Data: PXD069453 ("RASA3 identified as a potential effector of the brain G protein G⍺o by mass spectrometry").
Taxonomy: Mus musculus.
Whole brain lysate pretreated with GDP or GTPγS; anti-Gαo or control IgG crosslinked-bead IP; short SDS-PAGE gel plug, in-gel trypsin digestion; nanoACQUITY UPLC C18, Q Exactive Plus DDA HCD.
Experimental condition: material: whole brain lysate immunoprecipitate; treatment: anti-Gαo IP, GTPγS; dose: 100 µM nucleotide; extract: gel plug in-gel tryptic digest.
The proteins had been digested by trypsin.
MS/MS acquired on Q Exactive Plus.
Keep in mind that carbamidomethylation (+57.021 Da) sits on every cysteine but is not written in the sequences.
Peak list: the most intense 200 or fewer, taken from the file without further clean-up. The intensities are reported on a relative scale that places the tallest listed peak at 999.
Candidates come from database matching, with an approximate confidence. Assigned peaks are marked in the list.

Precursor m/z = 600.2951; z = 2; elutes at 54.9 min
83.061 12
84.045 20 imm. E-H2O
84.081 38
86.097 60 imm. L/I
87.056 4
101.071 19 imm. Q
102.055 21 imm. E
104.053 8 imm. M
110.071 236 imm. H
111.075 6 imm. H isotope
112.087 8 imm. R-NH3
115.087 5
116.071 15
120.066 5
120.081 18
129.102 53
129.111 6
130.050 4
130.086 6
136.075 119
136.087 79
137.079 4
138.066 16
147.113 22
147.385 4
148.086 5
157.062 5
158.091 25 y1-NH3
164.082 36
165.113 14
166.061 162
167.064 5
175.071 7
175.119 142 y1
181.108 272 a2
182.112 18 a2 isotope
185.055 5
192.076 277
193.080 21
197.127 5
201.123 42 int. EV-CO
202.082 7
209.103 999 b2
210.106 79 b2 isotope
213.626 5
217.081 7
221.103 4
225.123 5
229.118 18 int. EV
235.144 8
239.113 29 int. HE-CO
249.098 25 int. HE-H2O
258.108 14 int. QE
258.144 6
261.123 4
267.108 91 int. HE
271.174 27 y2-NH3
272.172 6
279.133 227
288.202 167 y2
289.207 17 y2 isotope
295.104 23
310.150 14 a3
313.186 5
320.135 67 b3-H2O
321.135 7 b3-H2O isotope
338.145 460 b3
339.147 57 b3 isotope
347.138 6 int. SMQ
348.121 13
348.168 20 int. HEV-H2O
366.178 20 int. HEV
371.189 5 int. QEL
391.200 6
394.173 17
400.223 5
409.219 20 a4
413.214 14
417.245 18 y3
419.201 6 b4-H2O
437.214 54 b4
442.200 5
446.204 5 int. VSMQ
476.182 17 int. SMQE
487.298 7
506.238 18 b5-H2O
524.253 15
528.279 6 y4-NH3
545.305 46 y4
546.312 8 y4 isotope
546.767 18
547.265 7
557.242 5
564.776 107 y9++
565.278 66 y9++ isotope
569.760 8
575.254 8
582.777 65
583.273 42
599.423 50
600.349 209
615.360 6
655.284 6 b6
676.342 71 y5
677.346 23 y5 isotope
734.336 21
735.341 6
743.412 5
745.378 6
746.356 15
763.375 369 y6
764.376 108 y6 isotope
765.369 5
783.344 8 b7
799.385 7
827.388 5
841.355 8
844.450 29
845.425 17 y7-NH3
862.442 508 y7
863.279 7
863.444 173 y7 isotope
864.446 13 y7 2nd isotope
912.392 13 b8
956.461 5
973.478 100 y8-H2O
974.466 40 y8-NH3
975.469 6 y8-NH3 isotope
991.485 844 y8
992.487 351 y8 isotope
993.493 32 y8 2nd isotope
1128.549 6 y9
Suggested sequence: AHEVSMQELR - 99%
Error: -0.7 ppm
Protein match: Myosin-14 (Myh14, Q6URW6)
Organism: Mus musculus
Neutral mass: 1198.576 Da
Residues whose order the peaks leave open: none